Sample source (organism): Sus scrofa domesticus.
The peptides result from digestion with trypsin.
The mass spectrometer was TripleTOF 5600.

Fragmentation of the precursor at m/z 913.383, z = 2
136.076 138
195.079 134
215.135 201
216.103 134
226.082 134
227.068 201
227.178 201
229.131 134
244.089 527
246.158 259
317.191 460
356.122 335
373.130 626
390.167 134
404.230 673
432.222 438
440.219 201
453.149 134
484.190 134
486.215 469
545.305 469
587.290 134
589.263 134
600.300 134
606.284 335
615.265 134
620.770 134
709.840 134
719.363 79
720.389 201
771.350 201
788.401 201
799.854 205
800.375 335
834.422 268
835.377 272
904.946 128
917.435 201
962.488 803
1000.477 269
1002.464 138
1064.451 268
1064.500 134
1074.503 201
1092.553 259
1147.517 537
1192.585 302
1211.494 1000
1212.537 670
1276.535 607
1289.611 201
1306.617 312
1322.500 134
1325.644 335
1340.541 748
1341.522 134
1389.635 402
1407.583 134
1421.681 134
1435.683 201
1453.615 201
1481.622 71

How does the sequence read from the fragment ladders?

The precursor ion (m/z 913.383, charge 2+) has a neutral mass of 1824.751 Da.

y-ion ladder, read starting at the C-terminus, from H2O plus a proton (19.018):
y2 246.158: +227.140 = a gap (could be A + R, or L/I + N, or Q + V, in either order)
y3 317.191: +71.033 = A
y4 432.222: +115.031 = D
y5 545.305: +113.083 = L/I
y7 788.401: +243.096 = a gap (could be D + Q, or E + N, or G + W, in either order)
y8 917.435: +129.034 = E
y9 1064.451: +147.016 = M(+15.99)
y10 1211.494: +147.043 = M(+15.99)
y11 1340.541: +129.047 = E
y12 1453.615: +113.074 = L/I
Last y -> MH+ (whole peptide): 372.14 = perhaps W + W

The b ions, taken from the N-terminus, build up from a proton (1.007):
b2 244.089: +243.082 = a gap (could be D + Q, or E + N, or G + W, in either order)
b3 373.130: +129.041 = E
b4 486.215: +113.085 = L/I
b5 615.265: +129.050 = E

The steps fix [243.082]ELEM(+15.99)M(+15.99)E[243.096]LDA[227.140], where a mass stands for residues that they leave open. Any L could be I.

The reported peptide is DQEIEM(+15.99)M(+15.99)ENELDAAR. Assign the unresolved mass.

The gap of 243.082 is DQ, calculated 243.086.
The gap of 243.096 is NE, calculated 243.086.
The gap of 227.140 is AR, calculated 227.138.
Calculated mass 1824.751 Da; observed 1824.751 Da.

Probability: 99%
Peaks accounted for:
226.082 b2-H2O
227.068 b2-NH3
229.131 y2-NH3
244.089 b2
246.158 y2
317.191 y3
373.130 b3
390.167 internal-IEM(+15.99)
432.222 y4
486.215 b4
545.305 y5
615.265 b5
771.350 y7-NH3
788.401 y7
917.435 y8
1064.451 y9
1211.494 y10
1276.535 y11-CH4SO
1340.541 y11
1453.615 y12